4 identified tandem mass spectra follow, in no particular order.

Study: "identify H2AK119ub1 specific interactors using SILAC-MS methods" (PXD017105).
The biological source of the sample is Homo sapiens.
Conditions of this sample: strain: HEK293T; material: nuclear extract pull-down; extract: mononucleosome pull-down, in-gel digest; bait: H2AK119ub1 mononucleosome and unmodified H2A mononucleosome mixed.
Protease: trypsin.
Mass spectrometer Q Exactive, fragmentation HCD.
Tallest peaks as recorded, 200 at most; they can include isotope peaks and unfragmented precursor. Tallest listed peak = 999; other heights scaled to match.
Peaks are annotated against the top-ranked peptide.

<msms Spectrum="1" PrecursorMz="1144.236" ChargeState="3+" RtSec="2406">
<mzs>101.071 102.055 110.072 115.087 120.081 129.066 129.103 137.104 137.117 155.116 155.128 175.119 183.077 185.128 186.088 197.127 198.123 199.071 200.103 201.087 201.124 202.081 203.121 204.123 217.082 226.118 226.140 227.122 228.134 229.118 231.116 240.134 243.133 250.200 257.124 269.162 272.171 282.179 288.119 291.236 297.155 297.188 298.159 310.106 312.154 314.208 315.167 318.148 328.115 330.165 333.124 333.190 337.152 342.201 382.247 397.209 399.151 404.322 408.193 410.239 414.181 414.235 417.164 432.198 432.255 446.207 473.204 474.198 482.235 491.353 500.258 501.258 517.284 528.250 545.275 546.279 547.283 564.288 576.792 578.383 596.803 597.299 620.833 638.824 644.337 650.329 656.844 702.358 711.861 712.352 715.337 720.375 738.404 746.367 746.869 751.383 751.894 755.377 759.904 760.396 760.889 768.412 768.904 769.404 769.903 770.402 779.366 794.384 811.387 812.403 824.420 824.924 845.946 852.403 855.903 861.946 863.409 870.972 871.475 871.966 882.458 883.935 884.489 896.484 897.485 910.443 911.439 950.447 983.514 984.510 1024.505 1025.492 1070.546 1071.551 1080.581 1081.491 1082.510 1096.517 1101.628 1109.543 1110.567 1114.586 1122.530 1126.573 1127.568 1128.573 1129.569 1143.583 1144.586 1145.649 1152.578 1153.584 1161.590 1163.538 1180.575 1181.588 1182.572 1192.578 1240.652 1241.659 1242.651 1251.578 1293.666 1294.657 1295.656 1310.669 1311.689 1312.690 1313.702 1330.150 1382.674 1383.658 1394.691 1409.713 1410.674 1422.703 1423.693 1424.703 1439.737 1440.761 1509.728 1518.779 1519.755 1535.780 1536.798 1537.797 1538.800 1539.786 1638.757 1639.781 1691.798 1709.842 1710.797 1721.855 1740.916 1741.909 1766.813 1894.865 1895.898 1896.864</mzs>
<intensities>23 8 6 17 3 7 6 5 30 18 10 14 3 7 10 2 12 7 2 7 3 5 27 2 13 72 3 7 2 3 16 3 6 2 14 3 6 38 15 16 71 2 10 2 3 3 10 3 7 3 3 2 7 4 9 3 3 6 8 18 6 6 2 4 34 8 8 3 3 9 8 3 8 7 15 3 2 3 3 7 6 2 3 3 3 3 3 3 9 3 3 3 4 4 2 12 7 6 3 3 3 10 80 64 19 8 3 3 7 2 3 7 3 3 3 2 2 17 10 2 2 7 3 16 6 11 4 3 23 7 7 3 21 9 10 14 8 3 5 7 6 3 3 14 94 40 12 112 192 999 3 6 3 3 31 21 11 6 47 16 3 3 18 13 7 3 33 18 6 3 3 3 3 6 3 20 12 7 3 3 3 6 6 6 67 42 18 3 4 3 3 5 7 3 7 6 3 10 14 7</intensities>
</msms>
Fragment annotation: y1 +K(+8.01) (155.128) | y2 +K(+8.01) (291.236) | y3 +L (404.322) | y4 +S (491.353) | y5 +S (578.383) | y8 +GTC(+57.02) (896.484) | y9 +S (983.514) | y10 +S (1070.546) | y11 +G (1127.568) | y11^2 (564.288) | y12 +L (1240.652) | y12^2 (620.833) | y13 +A (1311.689) | y14 +Q (1439.737) | y14^2 (720.375) | y15 +P (1536.798) | y15^2 (768.904) | b2 +VM (231.116) | b3 +S (318.148) | b5 +NL (545.275) | b6 +V (644.337) | b8 +EH (910.443) | b11 +NGV (1180.575) | b12 +L (1293.666) | b13 +E (1422.703) | b13^2 (711.861) | b14 +S (1509.728) | b14^2 (755.377) | b22^2 (1152.578) | y1-H2O (137.117) | y15-H2O (1518.779) | y15-H2O^2 (759.904) | y15-NH3^2 (760.396) | y16-NH3^2 (824.420) | b4-H2O (414.181) | b5-NH3 (528.250) | b11-NH3 (1163.538) | b12-NH3^2 (638.824) | b14-H2O^2 (746.367) | b15-NH3^2 (811.387) | b16-H2O (1691.798) | a2 (203.121) | a5 (517.284) | internal-AG (129.066) | internal-EA-H2O (183.077) | internal-AL (185.128) | internal-GQ (186.088) | internal-QP-CO (198.123) | internal-ES-H2O (199.071) | internal-QA (200.103) | internal-EA (201.087) | internal-SL (201.124) | internal-SN (202.081) | internal-ES (217.082) | internal-QP (226.118) | internal-NL (228.134) | internal-VE (229.118) | internal-LE (243.133) | internal-LK(+8.01) (250.200) | internal-AGQ (257.124) | internal-SEA (288.119) | internal-PQA (297.155) | internal-LES-H2O (312.154) | internal-SNL (315.167) | internal-LES (330.165) | internal-MSN (333.124) | internal-LVE (342.201) | internal-PQAL (410.239) | internal-SNLV (414.235) | internal-ESEA (417.164) | internal-MSNL (446.207) | imm(Q) (101.071) | imm(E) (102.055) | imm(H) (110.072) | a2 iso1 (204.123) | internal-QP iso1 (227.122) | internal-PQA iso1 (298.159) | b5 iso1 (546.279) | b14-H2O^2 iso1 (746.869) | y15^2 iso1 (769.404) | y15^2 iso2 (769.903) | y15^2 iso3 (770.402) | y8 iso1 (897.485) | b8 iso1 (911.439) | y9 iso1 (984.510) | y10 iso1 (1071.551) | y11 iso1 (1128.573) | y11 iso2 (1129.569) | b11 iso1 (1181.588) | y12 iso1 (1241.659) | y12 iso2 (1242.651) | y13 iso1 (1312.690) | y13 iso2 (1313.702) | y15 iso1 (1537.797) | y15 iso2 (1538.800)
Peptide: VMSNLVEHNGVLESEAGQPQALGSSGTC(+57.02)SSLK(+8.01)K(+8.01) (confident, 99%)

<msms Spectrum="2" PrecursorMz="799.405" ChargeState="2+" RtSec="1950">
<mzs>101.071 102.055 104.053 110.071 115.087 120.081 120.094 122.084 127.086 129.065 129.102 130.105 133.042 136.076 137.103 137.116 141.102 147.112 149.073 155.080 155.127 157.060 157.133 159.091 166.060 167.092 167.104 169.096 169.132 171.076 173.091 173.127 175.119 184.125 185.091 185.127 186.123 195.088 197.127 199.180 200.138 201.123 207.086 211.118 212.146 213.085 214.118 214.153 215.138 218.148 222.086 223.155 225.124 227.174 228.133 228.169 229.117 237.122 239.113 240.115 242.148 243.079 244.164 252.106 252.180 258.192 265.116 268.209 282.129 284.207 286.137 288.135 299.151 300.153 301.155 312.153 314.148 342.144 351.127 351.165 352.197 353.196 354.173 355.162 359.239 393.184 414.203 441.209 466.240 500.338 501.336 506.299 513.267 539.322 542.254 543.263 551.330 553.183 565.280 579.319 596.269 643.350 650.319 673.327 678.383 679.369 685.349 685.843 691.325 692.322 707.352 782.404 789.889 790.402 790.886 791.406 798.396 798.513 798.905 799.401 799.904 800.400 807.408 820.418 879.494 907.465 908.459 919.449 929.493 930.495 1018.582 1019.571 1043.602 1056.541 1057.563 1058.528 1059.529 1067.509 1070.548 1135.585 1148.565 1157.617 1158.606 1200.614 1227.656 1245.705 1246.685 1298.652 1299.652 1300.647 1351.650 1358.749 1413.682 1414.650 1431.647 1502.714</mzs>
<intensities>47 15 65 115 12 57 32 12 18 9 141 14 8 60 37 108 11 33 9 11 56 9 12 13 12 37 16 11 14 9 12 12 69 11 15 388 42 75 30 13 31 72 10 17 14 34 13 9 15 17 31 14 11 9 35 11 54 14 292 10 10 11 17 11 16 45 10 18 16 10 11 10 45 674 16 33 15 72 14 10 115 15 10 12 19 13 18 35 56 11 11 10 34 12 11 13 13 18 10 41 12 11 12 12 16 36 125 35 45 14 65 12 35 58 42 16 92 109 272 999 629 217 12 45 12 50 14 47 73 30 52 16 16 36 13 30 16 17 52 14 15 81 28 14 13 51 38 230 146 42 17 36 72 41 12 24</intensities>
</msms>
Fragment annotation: y1 +R(+10.01) (185.127) | y2 +D (300.153) | y5 +YLD (691.325) | y11^2 (685.349) | b2 +VE (229.117) | b3 +G (286.137) | b5 +NL (513.267) | b6 +R(+10.01) (679.369) | b9 +VEY (1070.548) | b11 +LD (1298.652) | b12 +D (1413.682) | b12^2 (707.352) | a2 (201.123) | prec-H2O^2 (790.402) | prec-NH3^2 (790.886) | prec^2 (799.401) | internal-NL-CO (200.138) | internal-NL (228.133) | imm(E) (102.055) | imm(Y) (136.076) | y2 iso1 (301.155) | y5 iso1 (692.322) | prec^2 iso1 (799.904) | prec^2 iso2 (800.400) | b11 iso1 (1299.652) | b11 iso2 (1300.647)
Peptide: VEGNLR(+10.01)VEYLDDR(+10.01) (confident, 98%)

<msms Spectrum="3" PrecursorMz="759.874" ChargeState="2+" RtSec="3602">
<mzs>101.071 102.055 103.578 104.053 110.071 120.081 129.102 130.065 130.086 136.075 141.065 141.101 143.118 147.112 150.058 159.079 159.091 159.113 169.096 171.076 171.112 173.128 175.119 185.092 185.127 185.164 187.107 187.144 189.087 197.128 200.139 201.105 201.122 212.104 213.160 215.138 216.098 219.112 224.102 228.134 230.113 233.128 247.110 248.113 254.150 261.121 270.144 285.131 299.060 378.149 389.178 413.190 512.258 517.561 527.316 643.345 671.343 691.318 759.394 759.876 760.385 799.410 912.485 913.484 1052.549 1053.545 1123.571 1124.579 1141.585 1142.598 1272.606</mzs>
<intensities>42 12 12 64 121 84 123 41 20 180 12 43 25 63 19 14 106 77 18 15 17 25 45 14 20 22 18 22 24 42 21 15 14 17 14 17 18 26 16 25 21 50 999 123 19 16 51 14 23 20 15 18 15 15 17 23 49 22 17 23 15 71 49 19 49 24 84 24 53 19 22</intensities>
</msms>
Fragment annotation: y1 +M (150.058) | y2 +P (247.110) | y3 +M (378.149) | b2 +TS (189.087) | b6 (671.343) | b7 +Q (799.410) | b8 +L (912.485) | b11 +GTA (1141.585) | b2-H2O (171.076) | b3-H2O (270.144) | b10-H2O (1052.549) | b11-H2O (1123.571) | prec^2 (759.876) | internal-LG-CO (143.118) | internal-SV-CO (159.113) | internal-SV-H2O (169.096) | internal-LG (171.112) | internal-SV (187.107) | internal-GTA-H2O (212.104) | internal-GTA (230.113) | internal-FH (285.131) | internal-FHQ (413.190) | internal-VFHQ (512.258) | imm(Q) (101.071) | imm(M) (104.053) | imm(H) (110.071) | imm(F) (120.081) | y2 iso1 (248.113) | b8 iso1 (913.484) | b10-H2O iso1 (1053.545) | b11-H2O iso1 (1124.579) | b11 iso1 (1142.598)
Peptide: TSVVFHQLGTAMPM (confident, 99%)

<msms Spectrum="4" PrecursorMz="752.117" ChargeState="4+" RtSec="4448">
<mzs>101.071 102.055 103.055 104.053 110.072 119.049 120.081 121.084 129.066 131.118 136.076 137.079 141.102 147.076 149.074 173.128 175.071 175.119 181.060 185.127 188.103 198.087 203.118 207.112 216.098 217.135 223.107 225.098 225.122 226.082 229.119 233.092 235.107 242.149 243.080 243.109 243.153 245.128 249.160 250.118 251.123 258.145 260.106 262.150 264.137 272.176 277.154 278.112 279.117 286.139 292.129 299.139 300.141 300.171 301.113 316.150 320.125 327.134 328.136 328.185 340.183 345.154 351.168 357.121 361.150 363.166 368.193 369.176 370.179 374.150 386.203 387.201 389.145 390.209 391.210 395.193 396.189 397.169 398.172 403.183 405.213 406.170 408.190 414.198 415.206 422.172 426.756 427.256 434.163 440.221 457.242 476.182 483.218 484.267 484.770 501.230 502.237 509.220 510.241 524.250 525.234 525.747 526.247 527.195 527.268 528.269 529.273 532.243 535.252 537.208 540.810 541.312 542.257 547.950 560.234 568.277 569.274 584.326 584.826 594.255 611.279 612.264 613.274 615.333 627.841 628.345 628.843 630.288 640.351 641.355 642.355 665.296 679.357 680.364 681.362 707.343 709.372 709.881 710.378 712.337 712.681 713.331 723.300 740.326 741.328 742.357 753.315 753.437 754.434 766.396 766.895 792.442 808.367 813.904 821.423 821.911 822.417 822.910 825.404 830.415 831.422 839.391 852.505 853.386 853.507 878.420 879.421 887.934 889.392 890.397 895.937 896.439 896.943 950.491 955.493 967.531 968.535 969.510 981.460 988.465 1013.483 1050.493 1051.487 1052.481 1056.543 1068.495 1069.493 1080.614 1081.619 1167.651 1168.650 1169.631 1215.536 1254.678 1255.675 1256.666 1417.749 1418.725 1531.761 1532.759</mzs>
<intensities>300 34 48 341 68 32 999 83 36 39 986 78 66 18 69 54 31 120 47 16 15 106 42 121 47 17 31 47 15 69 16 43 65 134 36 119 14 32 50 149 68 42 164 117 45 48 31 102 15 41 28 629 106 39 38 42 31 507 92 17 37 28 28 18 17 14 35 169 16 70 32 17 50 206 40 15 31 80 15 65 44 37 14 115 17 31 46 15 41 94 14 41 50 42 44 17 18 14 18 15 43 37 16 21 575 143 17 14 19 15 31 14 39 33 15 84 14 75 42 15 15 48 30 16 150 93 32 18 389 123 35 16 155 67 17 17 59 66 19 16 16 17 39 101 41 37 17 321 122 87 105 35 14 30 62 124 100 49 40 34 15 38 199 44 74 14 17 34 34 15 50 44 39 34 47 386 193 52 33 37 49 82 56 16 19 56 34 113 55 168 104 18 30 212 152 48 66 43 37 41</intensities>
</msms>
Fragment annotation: y1 +R (175.119) | y2 +S (262.150) | y3 +Q (390.209) | y4 +H (527.268) | y4^2 (264.137) | y5 +L (640.351) | y7 +VL (852.505) | y7^2 (426.756) | y8 +D (967.531) | y8^2 (484.267) | y9 +I (1080.614) | y9^2 (540.810) | y10 +S (1167.651) | y10^2 (584.326) | y11 +S (1254.678) | y11^2 (627.841) | y12 +Y (1417.749) | y12^2 (709.372) | y13^2 +N (766.396) | y15^2 +MQ (895.937) | b2 +YY (327.134) | b3 +I (440.221) | b4 +Q (568.277) | b6 +N(+0.98)G (740.326) | b8 +IQ (981.460) | b9 +S (1068.495) | y4-NH3 (510.241) | y14-H2O^2 (821.423) | y14-NH3^2 (821.911) | b5-H2O (665.296) | b6-NH3 (723.300) | b9-H2O (1050.493) | a2 (299.139) | internal-SS-CO (147.076) | internal-SS (175.071) | internal-QS-CO (188.103) | internal-QS-H2O (198.087) | internal-SF-CO (207.112) | internal-QS (216.098) | internal-ID (229.119) | internal-SF (235.107) | internal-IQ (242.149) | internal-QN (243.109) | internal-YI-CO (249.160) | internal-NY-CO (250.118) | internal-FM-CO (251.123) | internal-MQ (260.106) | internal-YI (277.154) | internal-NY (278.112) | internal-FM (279.117) | internal-N(+0.98)GI (286.139) | internal-QN(+0.98)G (301.113) | internal-SID (316.150) | internal-IDV (328.185) | internal-QSF-H2O (345.154) | internal-QSF (363.166) | internal-MQN (374.150) | internal-GIQS (386.203) | internal-SSID (403.183) | internal-YIQ (405.213) | internal-QNY (406.170) | internal-IQN(+0.98)G (414.198) | internal-MQNY (537.208) | imm(Q) (101.071) | imm(M) (104.053) | imm(H) (110.072) | imm(F) (120.081) | imm(Y) (136.076) | imm(F) iso1 (121.084) | imm(Y) iso1 (137.079) | internal-IQ iso1 (243.153) | a2 iso1 (300.141) | b2 iso1 (328.136) | y3 iso1 (391.210) | y7^2 iso1 (427.256) | y8^2 iso1 (484.770) | y4 iso1 (528.269) | y4 iso2 (529.273) | y9^2 iso1 (541.312) | y10^2 iso1 (584.826) | y11^2 iso1 (628.345) | y11^2 iso2 (628.843) | y5 iso1 (641.355) | y5 iso2 (642.355) | b6 iso1 (741.328) | y13^2 iso1 (766.895) | y14-NH3^2 iso1 (822.417) | y7 iso1 (853.507) | y15^2 iso1 (896.439) | y15^2 iso2 (896.943) | y8 iso1 (968.535) | b9 iso1 (1069.493) | y9 iso1 (1081.619) | y10 iso1 (1168.650) | y11 iso1 (1255.675)
Peptide: YYIQN(+0.98)GIQSFMQNYSSIDVLLHQSR (probable, 95%)